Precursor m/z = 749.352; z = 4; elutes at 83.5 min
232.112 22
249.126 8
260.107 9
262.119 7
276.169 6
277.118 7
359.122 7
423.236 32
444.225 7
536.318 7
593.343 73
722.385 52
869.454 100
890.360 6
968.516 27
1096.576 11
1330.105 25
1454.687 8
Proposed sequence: GFGM(+15.99)VINNGFVC(+57.02)VENDEQVFEGIFTR - 90%
PTMs: oxidation on M4 and carbamidomethylation on C12 | Calculated mass: 2993.3688 Da | Cleavages seen: 10 of 25 | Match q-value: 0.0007 | Neutral mass: 2993.379 Da | Order taken from the database: G1-G3, M4-E14, N15-E17, T25-R26
Peak identities: y2 (276.169) | y3 (423.236) | y4 (536.318) | y5 (593.343) | y6 (722.385) | y7 (869.454) | y8 (968.516) | y9 (1096.576) | y12 (1454.687) | b3 (262.119) | b5-64 (444.225) | int VC(+57.02)-28 (232.112) | int VC(+57.02) (260.107) | int FE (277.118) | int END (359.122)

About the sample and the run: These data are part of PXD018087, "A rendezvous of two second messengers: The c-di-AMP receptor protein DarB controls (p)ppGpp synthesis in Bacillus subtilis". Taxon: Bacillus subtilis subsp. subtilis str. 168. Recorded for this sample: strain: 168; material: affinity pull-down eluate; extract: SDS-PAGE gel band, in-gel trypsin digest. Protease used: trypsin. Fragmentation mode: HCD.